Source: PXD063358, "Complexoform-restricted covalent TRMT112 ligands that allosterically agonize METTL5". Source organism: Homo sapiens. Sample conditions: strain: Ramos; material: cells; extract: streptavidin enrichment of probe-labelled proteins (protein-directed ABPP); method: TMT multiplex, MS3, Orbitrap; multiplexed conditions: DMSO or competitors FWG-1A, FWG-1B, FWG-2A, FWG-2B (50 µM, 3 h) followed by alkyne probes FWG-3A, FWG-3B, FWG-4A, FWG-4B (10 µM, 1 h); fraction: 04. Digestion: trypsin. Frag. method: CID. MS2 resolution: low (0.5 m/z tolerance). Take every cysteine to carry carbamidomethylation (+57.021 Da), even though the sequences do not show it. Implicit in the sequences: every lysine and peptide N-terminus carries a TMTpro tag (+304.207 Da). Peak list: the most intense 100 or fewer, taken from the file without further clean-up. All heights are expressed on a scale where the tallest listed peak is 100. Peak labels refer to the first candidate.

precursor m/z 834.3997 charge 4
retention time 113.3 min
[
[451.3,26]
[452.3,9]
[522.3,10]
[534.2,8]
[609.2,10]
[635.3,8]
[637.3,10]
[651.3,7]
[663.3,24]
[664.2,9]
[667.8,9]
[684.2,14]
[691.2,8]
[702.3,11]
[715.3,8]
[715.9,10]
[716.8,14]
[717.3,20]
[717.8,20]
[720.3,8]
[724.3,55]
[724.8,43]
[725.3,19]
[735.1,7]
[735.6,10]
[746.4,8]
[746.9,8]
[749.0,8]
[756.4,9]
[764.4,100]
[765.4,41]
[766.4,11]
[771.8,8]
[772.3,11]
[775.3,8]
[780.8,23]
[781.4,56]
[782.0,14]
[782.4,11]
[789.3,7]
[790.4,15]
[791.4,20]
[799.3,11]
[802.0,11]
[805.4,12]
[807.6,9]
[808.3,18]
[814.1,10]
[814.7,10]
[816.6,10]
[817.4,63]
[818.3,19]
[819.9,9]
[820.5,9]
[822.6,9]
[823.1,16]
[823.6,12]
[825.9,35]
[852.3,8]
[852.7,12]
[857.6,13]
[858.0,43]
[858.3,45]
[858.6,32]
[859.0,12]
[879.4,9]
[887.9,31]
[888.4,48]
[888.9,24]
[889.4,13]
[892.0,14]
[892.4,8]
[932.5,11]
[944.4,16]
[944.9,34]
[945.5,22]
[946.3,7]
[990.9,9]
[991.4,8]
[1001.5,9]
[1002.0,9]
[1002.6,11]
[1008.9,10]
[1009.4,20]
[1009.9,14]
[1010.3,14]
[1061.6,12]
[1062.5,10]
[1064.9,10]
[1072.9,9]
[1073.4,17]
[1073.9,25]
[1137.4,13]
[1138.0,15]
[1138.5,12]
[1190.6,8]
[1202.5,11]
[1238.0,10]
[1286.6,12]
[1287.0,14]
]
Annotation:
| m/z | ion |
|---|---|
| 702.3 | y5 |
| 789.3 | y6 +S |
| 1001.5 | y8 +VL |
| 944.9 | y16 2+ |
| 1008.9 | y17 2+ +E |
| 858.0 | y22 3+ |
| 534.2 | b3 +ASA |
| 663.3 | b4 +E |
| 764.4 | b5 +T |
| 932.5 | b7 +PA |
| 1061.6 | b8 +E |
| 1190.6 | b9 +E |
| 771.8 | y13-H2O 2+ |
| 746.4 | b5-H2O |
| 887.9 | y15 2+ or b14 2+ |
| 664.2 | b4 M+1 |
| 765.4 | b5 M+1 |
| 1062.5 | b8 M+1 |
Peptide: ASAETPAEEQELLTQVCGDVLSTCEHR
Reliability: very strong
Elemental formula: C131[13C]7H225N37[15N]2O52S2; Calculated monoisotopic mass: 3333.5778 Da; Precursor mass error: -2.4 ppm; Matched intensity: 23%; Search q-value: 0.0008; Protein: Condensin-2 complex subunit D3 (NCAPD3, P42695); Residues: 808-834; Protein's organism: Homo sapiens; Neutral mass: 3333.570 Da